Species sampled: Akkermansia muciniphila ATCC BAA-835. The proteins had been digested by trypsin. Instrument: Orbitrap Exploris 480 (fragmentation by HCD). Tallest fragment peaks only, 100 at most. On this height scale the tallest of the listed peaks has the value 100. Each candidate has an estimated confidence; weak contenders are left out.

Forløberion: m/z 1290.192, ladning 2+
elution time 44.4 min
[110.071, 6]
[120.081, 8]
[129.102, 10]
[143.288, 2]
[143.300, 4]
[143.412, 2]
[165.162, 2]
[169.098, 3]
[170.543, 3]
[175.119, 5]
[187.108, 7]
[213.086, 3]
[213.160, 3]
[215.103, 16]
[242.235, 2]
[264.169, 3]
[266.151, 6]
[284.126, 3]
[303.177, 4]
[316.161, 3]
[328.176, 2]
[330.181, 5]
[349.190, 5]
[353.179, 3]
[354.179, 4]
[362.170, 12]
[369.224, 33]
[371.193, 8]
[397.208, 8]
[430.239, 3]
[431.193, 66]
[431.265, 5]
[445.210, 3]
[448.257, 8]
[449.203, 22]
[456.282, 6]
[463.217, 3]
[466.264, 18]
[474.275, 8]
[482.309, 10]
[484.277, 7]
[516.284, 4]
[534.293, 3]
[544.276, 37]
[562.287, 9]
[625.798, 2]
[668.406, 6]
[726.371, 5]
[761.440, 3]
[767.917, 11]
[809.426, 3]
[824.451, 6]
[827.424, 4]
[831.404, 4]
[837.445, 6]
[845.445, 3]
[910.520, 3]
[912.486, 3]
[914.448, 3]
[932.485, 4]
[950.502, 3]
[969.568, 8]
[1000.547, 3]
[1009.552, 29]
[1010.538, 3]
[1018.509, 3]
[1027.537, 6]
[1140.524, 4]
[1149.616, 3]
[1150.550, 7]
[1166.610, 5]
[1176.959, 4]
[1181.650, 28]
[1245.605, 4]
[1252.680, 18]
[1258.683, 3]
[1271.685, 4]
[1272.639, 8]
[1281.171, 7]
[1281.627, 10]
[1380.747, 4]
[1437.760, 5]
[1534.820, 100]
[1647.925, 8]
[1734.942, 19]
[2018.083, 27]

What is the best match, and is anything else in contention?
#1 DVFSIPSVSLPGQAPDTTVSVLPPR: 0.99

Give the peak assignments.
1534.82 y15, 431.19 b4-H2O, 544.28 b5-H2O, 369.22 y3, 1009.55 y20++, 1181.65 y11, 2018.08 y20, 449.20 b4, 1734.94 y17, 1252.68 y12, 215.10 b2, 362.17 b3, 767.92 y15++, 482.31 y4, 562.29 b5, 371.19 internal PSVS, 120.08 Imm-F, 1647.93 y16, 969.57 y9, 187.11 a2, 484.28 internal PSVSL, 1281.17 prec-H2O++, 668.41 y6, 1027.54 b10-H2O, 824.45 y16++, 175.12 y1, 1437.76 y14, 827.42 b8-H2O, 1380.75 y13, 932.49 b9, 354.18 internal PGQA, 284.13 internal APD, 914.45 b9-H2O, 534.29 a5, 845.45 b8, 1000.55 y20-H2O++, 213.16 internal VL, 169.10 internal AP, 213.09 internal PD